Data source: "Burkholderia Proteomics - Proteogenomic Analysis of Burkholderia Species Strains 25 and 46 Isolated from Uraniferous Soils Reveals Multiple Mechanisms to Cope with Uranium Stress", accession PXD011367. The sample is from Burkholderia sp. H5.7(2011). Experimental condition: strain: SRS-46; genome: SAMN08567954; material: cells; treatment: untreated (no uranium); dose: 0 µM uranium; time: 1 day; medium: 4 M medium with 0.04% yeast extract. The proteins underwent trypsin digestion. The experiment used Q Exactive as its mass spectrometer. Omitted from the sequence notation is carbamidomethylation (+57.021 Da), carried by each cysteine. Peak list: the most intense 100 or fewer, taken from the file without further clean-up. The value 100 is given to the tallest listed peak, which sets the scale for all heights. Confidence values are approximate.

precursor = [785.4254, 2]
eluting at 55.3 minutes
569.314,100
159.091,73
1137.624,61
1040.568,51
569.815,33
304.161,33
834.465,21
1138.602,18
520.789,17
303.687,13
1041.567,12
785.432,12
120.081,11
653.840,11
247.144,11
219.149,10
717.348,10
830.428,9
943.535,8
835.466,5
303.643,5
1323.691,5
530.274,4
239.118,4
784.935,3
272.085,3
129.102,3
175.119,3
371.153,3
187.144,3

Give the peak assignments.
y1 175.119, y2 304.161, y6 717.348, y7 830.428, y9 1040.568, y9^2+ 520.789, y10 1137.624, y10^2+ 569.314, y11 1323.691, b2 247.144, b4 530.274, y11-17^2+ 653.840, a2 219.149, F immonium 120.081, W immonium 159.091, y10^2+ isotope 569.815, y9 isotope 1041.567

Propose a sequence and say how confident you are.
FVWPPLINALDER
Probability: 0.99